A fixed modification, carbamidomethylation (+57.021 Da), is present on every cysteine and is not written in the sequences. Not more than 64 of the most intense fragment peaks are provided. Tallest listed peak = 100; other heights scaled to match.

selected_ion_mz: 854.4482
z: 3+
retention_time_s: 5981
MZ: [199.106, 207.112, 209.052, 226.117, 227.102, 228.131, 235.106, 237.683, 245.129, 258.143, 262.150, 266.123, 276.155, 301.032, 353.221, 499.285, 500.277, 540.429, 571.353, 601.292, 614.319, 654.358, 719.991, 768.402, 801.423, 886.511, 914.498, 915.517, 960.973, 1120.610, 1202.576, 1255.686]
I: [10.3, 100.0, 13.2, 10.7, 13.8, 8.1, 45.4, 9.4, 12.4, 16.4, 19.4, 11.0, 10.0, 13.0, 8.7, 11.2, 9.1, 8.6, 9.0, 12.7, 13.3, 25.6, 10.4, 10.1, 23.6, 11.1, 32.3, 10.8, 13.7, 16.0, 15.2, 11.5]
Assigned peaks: 276.16 (y2+ +EK), 654.36 (y5+ +HQL), 801.42 (y6+ +F), 914.50 (y7+ +I), 1255.69 (y10+ +EIV), 1120.61 (y18++), 235.11 (b2+ +SF), 258.14 (y2-H2O+), 499.29 (y4-H2O+), 500.28 (y4-NH3+), 207.11 (a2+), 199.11 (internal PE-CO), 227.10 (internal PE), 266.12 (internal HQ), 601.29 (internal PEFLN)
Best hit: SFSPEFLNRIDEIVIFHQLEK
Probability: 90%
Calculated mass: 2560.3326 Da
Precursor mass error: -3.8 ppm
Backbone bonds with an ion: 7 of 20
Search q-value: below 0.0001
Source protein: Negative regulator of genetic competence ClpC/MecB (clpC, A0A0K2GD33)
Protein positions: 692-712
Species: Nitrospira moscoviensis
Stretches of unproven order: S1-F2, P4-D11, E12-V14, H17-L19, E20-K21

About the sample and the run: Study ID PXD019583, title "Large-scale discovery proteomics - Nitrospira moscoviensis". The sample is from Nitrospira moscoviensis. Recorded for this sample: run type: fraction series; strain: M-1; genome: NZ_CP011801.1; material: cells; medium: NOB mineral salts medium with nitrite; setting: membrane bioreactor, steady state; extract: soluble protein fraction, high pH reversed-phase fractionated; fraction: high pH fraction 8. The proteins were cleaved with trypsin. Acquired on Q Exactive.